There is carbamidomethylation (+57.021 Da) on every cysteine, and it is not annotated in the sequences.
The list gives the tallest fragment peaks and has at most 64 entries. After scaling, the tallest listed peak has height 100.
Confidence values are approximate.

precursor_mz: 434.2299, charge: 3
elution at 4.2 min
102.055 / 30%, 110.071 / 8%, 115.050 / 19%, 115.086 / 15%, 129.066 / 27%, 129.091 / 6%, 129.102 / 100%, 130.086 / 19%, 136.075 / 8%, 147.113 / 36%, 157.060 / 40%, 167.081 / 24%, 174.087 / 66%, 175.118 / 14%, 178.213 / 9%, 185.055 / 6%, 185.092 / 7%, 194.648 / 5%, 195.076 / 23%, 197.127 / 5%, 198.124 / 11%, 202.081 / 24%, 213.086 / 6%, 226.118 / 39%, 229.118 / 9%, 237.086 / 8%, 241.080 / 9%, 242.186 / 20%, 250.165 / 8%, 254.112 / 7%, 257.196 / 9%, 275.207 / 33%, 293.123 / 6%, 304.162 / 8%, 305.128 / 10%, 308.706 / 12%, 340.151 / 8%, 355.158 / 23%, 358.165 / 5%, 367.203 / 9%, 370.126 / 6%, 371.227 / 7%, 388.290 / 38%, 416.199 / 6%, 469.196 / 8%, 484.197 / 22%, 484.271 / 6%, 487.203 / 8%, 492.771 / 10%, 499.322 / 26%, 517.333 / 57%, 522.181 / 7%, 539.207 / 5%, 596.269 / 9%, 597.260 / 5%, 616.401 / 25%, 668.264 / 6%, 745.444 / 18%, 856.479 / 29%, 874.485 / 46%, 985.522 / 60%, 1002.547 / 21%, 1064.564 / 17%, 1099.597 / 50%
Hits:
- NSPQEEVELKK | 0.99
PTMs: none
Monoisotopic mass: 1299.6670 Da
Error: +0.6 ppm
Intensity explained: 73%
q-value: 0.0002
Measured neutral mass: 1299.668 Da
Ions assigned: 102.055 Imm-E, 129.102 y1-H2O, 130.086 y1-NH3, 147.113 y1, 167.081 internal-SP-H2O, 174.087 a2, 185.055 b2-NH3, 185.092 internal-SP, 194.648 y3^2, 198.124 internal-PQ-CO, 202.081 b2, 226.118 internal-PQ, 229.118 internal-EV, 242.186 internal-LK, 250.165 y4-H2O^2, 257.196 y2-H2O, 275.207 y2, 308.706 y5^2, 355.158 internal-PQE, 367.203 y9^3, 371.227 internal-ELK, 388.290 y3, 487.203 internal-EEVE, 492.771 y8-H2O^2, 499.322 y4-H2O, 517.333 y4, 539.207 b5-NH3, 616.401 y5, 745.444 y6, 856.479 y7-H2O, 874.485 y7, 985.522 y8-NH3, 1002.547 y8, 1099.597 y9

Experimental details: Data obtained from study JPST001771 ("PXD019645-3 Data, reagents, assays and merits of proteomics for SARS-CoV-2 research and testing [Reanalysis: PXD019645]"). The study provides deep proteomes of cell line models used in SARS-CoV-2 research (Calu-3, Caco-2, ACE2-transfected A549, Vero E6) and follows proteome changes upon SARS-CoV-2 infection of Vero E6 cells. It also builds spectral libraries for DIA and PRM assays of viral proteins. The proteins underwent trypsin digestion. The mass spectrometer used for acquisition was Orbitrap Fusion Lumos.